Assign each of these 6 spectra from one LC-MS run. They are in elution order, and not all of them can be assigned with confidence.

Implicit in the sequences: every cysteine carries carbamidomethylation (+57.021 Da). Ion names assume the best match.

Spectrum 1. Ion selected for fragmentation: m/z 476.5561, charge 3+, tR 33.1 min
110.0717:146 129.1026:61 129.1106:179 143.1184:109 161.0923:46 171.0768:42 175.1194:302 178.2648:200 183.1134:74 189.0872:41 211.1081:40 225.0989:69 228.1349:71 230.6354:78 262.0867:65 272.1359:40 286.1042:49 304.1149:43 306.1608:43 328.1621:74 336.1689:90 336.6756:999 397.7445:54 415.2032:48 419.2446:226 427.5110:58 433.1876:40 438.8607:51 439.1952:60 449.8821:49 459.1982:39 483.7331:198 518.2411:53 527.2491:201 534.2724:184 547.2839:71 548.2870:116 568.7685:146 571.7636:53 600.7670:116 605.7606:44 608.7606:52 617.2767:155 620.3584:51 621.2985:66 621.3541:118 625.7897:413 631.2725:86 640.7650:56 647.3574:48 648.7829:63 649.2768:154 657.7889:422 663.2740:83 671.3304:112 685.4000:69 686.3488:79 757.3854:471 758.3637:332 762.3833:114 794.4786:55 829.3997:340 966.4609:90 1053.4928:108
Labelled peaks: {"y1 +R": 175.1194, "y2 +M": 306.1608, "y3 +L": 419.2446, "y4 +D": 534.2724, "y5 +H": 671.3304, "y5^2": 336.1689, "y6 +S": 758.3637, "y7 +A": 829.3997, "y7^2": 415.2032, "y8 +H": 966.4609, "y8^2": 483.7331, "y9 +S": 1053.4928, "y9^2": 527.2491, "y10^2 +M[Oxidation]": 600.7670, "y11^2 +N": 657.7889, "y11^3": 438.8607, "b2 +IN": 228.1349, "y9-18^2": 518.2411, "y10-64^2": 568.7685, "y11-64^2": 625.7897, "y11-18^2": 648.7829, "y11-17^2": 649.2768, "b2-17": 211.1081, "SH internal": 225.0989, "NM[Oxidation] internal": 262.0867, "H immonium": 110.0717, "y11^3 13C": 439.1952}
Peptide call: INM[Oxidation]SHASHDLMR
Assignment confidence: 0.99
Mods: oxidation on M3
Matched intensity: 51%
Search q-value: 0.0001

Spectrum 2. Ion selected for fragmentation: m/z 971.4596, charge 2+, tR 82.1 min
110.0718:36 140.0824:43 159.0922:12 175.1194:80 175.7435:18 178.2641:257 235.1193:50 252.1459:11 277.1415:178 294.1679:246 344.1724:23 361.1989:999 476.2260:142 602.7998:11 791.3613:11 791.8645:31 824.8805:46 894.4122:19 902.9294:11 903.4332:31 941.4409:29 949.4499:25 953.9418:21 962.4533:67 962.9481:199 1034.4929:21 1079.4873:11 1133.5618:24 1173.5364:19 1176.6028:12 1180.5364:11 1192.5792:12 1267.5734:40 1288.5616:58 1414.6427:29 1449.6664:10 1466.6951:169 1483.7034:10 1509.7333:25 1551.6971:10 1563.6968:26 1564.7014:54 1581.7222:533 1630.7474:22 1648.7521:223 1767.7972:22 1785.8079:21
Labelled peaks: {"y1 +R": 175.1194, "y2 +W": 361.1989, "y3 +D": 476.2260, "y9": 1079.4873, "y10 +T": 1180.5364, "y11 +S": 1267.5734, "y12 +F": 1414.6427, "y13 +H": 1551.6971, "y14 +P": 1648.7521, "y14^2": 824.8805, "y15^2 +R": 902.9294, "b2 +HR": 294.1679, "b9": 1034.4929, "b10 +V": 1133.5618, "b11^2 +A": 602.7998, "b13 +FD": 1466.6951, "b14 +D": 1581.7222, "b14^2": 791.3613, "b15 +W": 1767.7972, "y2-17": 344.1724, "y14-18": 1630.7474, "y15-17^2": 894.4122, "b2-17": 277.1415, "b13-17": 1449.6664, "b14-17": 1564.7014, "precursor-18^2": 962.4533, "precursor-17^2": 962.9481, "PH internal": 235.1193, "H immonium": 110.0718, "W immonium": 159.0922}
Peptide call: HRPHFSTGNVAFDDWR
Assignment confidence: 0.99
Mods: none
Matched intensity: 84%
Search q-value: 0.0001

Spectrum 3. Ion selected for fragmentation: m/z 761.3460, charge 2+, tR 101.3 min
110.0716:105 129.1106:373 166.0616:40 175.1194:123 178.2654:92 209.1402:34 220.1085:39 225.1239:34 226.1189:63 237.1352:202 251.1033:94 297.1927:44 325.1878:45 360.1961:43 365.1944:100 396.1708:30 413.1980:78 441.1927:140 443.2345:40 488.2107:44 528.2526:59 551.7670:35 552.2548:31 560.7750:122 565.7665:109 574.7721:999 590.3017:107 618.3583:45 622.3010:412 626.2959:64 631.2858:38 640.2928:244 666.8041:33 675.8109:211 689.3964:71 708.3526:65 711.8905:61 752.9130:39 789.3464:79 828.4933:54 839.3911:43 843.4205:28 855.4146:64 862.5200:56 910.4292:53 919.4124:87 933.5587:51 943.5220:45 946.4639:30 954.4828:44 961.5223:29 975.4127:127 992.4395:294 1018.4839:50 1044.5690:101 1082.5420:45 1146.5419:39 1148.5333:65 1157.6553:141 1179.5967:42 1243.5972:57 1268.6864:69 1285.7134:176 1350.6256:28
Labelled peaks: {"y1 +R": 175.1194, "y4 +THD": 528.2526, "y7 +M[Oxidation]MI": 919.4124, "y8 +V": 1018.4839, "y10 +GA": 1146.5419, "y11 +P": 1243.5972, "y11^2": 622.3010, "y7-64": 855.4146, "y8-64": 954.4828, "y10-64": 1082.5420, "y11-64": 1179.5967, "y11-64^2": 590.3017, "a2": 251.1033, "H immonium": 110.0716}
Peptide call: DYPGAVM[Oxidation]MITHDR
Assignment confidence: 0.50
Other possibilities: DYPGAVMM[Oxidation]ITHDR [0.45]

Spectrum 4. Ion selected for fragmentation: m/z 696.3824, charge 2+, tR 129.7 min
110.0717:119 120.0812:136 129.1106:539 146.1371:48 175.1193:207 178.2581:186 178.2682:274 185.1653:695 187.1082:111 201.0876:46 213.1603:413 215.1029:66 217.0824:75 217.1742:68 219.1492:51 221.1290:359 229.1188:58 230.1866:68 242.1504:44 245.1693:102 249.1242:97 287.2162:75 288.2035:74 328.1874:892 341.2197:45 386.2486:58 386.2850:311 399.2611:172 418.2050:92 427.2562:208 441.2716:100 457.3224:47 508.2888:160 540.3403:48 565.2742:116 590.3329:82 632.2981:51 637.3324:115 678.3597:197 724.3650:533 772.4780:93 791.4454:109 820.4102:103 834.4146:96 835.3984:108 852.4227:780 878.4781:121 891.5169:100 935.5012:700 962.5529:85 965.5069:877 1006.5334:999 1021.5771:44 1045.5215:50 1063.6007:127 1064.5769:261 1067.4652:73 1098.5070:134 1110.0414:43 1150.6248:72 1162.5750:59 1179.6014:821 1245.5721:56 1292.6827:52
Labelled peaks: {"y1 +R": 175.1193, "y2 +I": 288.2035, "y4 +GY": 508.2888, "y5 +E": 637.3324, "y6 +S": 724.3650, "y7 +Q": 852.4227, "y8 +L": 965.5069, "y9 +V": 1064.5769, "y10 +D": 1179.6014, "y11 +L": 1292.6827, "b2 +VL": 213.1603, "b3 +D": 328.1874, "b4 +V": 427.2562, "b5 +L": 540.3403, "y7-18": 834.4146, "y7-17": 835.3984, "y7-17^2": 418.2050, "y10-17": 1162.5750, "a2": 185.1653, "a4": 399.2611, "DV-28 internal": 187.1082, "DV internal": 215.1029, "SE internal": 217.0824, "LD internal": 229.1188, "LQ internal": 242.1504, "VLQ internal": 341.2197, "LDVL internal": 441.2716}
Peptide call: VLDVLQSEGYIR
Assignment confidence: 0.99
Mods: none
Matched intensity: 55%
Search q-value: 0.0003

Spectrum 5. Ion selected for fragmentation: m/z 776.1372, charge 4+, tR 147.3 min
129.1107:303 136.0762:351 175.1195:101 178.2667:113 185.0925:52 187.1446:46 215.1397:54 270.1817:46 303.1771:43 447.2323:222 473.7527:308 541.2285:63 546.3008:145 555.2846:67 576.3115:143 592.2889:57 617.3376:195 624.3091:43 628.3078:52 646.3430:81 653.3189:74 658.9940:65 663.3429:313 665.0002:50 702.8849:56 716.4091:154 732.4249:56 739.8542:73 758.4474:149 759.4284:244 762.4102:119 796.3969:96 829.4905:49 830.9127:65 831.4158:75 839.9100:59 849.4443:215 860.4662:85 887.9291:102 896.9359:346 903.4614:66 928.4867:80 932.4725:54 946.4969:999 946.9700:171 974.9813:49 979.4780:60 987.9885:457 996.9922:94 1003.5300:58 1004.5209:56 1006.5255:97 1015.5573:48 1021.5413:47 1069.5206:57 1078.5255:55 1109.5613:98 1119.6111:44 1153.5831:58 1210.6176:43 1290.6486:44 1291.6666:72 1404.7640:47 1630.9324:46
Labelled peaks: {"y1 +R": 175.1195, "y6": 576.3115, "y7 +S": 663.3429, "y8 +V": 762.4102, "y9 +S": 849.4443, "y10 +P": 946.4969, "y10^2": 473.7527, "y11 +Y": 1109.5613, "y11^2": 555.2846, "y12 +T": 1210.6176, "y19^2": 974.9813, "b2 +TL": 215.1397, "b5 +FHE": 628.3078, "b10": 1153.5831, "b11 +H": 1290.6486, "b13^2 +GM": 739.8542, "b14^2 +L": 796.3969, "b15^2 +S": 839.9100, "b16^2 +N": 896.9359, "b18^2 +VT": 996.9922, "b18^3": 665.0002, "b19^2 +Y": 1078.5255, "y10-18": 928.4867, "y13-18": 1291.6666, "y13-18^2": 646.3430, "b15-18^2": 830.9127, "b16-18^2": 887.9291, "b18-18^2": 987.9885, "b19-18^2": 1069.5206, "a2": 187.1446, "PS internal": 185.0925, "Y immonium": 136.0762, "b15-18^2 13C": 831.4158}
Peptide call: TLFHEFGHALHGMLSNVTYPSVSGTGVSR
Assignment confidence: 0.99
Mods: none
Matched intensity: 62%
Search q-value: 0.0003

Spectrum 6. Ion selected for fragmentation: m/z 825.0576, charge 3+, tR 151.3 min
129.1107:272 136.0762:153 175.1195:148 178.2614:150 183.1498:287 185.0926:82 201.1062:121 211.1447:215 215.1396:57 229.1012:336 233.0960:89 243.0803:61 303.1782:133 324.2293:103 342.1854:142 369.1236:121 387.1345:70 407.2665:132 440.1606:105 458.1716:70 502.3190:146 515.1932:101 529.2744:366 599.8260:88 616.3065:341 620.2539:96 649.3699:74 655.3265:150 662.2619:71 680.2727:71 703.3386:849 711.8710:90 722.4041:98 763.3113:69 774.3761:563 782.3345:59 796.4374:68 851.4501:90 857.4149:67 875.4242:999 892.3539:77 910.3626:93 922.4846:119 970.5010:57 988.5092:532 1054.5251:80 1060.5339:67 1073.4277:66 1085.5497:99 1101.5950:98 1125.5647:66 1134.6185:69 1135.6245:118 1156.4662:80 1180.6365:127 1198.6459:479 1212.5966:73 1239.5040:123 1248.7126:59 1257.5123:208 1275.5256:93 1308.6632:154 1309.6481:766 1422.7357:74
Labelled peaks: {"y1 +R": 175.1195, "y3 +GA": 303.1782, "y5 +PE": 529.2744, "y6 +S": 616.3065, "y7 +S": 703.3386, "y8 +A": 774.3761, "y9 +T": 875.4242, "y10 +L": 988.5092, "y11 +I": 1101.5950, "y12 +P": 1198.6459, "y12^2": 599.8260, "b7": 680.2727, "b9 +TE": 910.3626, "b10 +Y": 1073.4277, "b12 +TT": 1275.5256, "y9-18": 857.4149, "y10-18": 970.5010, "y12-18": 1180.6365, "b2-18": 243.0803, "b4-18": 387.1345, "b5-18": 458.1716, "b6-18": 515.1932, "b7-18": 662.2619, "b8-18": 763.3113, "b9-18": 892.3539, "b11-18": 1156.4662, "b12-18": 1257.5123, "a2": 233.0960, "PI-28 internal": 183.1498, "SP internal": 185.0926, "PI internal": 211.1447, "LT internal": 215.1396, "PIL internal": 324.2293, "Y immonium": 136.0762}
Peptide call: EMGSAGFTEYTTPILTASSPEGAR
Assignment confidence: 0.99
Mods: none
Matched intensity: 63%
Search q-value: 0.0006

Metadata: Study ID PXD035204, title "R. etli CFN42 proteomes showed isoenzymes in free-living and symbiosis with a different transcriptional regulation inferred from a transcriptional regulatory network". Material from Rhizobium etli CFN 42 was analysed. Experimental condition: strain: CFN42; material: free-living cells; setting: free-living culture; time: 6 h growth; medium: minimal medium with ammonium chloride and succinate. Digestion was done with trypsin. Measured on LTQ (HCD).